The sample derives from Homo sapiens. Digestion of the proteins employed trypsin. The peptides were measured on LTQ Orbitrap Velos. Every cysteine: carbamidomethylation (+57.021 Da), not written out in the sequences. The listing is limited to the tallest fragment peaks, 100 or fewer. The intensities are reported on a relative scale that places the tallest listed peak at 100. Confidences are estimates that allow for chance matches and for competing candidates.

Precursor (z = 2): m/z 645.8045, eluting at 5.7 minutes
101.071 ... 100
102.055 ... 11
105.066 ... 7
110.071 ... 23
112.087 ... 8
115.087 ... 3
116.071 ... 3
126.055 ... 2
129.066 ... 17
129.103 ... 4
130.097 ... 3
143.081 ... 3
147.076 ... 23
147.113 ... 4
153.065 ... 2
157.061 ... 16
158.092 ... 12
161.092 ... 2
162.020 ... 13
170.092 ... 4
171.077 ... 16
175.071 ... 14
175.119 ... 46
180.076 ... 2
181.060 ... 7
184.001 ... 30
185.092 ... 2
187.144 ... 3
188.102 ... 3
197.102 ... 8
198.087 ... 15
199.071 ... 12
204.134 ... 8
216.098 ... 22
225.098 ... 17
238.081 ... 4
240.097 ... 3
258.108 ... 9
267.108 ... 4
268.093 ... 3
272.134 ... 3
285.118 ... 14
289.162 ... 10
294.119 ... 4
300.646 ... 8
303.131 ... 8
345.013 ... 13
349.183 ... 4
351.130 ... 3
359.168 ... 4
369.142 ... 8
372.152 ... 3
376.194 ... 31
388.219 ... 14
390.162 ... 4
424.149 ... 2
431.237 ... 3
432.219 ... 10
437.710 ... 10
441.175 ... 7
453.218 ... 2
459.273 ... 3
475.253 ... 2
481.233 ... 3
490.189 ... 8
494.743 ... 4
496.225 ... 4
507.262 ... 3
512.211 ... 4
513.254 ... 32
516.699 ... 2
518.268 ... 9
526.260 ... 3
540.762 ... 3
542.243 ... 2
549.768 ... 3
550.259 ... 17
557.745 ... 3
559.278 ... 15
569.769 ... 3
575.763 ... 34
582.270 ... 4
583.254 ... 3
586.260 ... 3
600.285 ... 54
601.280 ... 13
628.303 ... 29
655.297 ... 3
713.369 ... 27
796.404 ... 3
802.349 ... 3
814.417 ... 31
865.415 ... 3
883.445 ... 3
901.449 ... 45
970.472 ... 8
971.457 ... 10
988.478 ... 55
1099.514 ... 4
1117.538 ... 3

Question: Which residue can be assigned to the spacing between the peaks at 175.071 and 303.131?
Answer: It works out to 128.060, which fits glutamine (Q) (residue mass 128.059).

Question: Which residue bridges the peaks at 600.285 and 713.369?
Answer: It works out to 113.084, which fits leucine or isoleucine (L/I) (residue mass 113.084).

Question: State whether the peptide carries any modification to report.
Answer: No, nothing to report.

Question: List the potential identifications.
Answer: SSQSSTLSHSNR
Chance of being right: 99%

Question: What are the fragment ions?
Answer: 101.071 is Imm-Q, 110.071 is Imm-H, 112.087 is Imm-R-NH3, 147.076 is a2, 157.061 is b2-H2O, 158.092 is y1-NH3, 175.071 is b2, 175.119 is y1, 188.102 is internal-SQ-CO, 197.102 is internal-SH-CO, 198.087 is internal-SQ-H2O, 216.098 is internal-SQ, 225.098 is internal-SH, 272.134 is y2-NH3, 285.118 is b3-H2O, 289.162 is y2, 303.131 is b3, 359.168 is y3-NH3, 372.152 is b4-H2O, 376.194 is y3, 390.162 is b4, 494.743 is y9^2+, 496.225 is y4-NH3, 513.254 is y4, 549.768 is y10-H2O^2+, 550.259 is y10-NH3^2+, 582.270 is y5-H2O, 583.254 is y5-NH3, 600.285 is y5, 713.369 is y6, 796.404 is y7-H2O, 814.417 is y7, 883.445 is y8-H2O, 901.449 is y8, 970.472 is y9-H2O, 971.457 is y9-NH3, 988.478 is y9, 1099.514 is y10-NH3